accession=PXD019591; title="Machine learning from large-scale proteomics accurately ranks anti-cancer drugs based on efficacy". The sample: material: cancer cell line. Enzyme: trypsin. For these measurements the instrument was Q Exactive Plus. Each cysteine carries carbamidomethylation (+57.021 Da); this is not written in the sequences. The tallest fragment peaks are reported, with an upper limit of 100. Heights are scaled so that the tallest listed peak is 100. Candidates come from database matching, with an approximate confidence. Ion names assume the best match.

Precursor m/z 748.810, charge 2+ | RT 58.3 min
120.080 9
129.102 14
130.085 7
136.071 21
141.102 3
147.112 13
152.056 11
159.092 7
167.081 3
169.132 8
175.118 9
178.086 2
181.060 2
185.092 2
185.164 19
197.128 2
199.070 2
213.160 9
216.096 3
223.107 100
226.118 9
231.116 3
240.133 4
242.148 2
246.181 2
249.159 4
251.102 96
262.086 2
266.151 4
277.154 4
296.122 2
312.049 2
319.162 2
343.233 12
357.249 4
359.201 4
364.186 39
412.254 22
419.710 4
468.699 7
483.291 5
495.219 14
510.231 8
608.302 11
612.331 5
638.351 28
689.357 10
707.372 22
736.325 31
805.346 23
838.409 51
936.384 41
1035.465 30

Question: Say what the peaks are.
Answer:
129.102: y_1-H2O
130.085: y_1-NH3
147.112: y_1
169.132: internal-PV-CO
185.164: internal-IV-CO
197.128: internal-PV
213.160: internal-IV
223.107: a_2
231.116: internal-VM
246.181: y_2
249.159: internal-YI-CO
251.102: b_2
277.154: internal-YI
343.233: y_3
364.186: b_3
412.254: y_4-H3PO4
468.699: y_8-H3PO4^2
510.231: y_4
638.351: y_6-H3PO4
736.325: y_6
805.346: y_7-H3PO4
936.384: y_8-H3PO4
1035.465: y_9-H3PO4

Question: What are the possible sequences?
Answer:
* SYIVMS(+79.97)PES(+79.97)PVK	0.99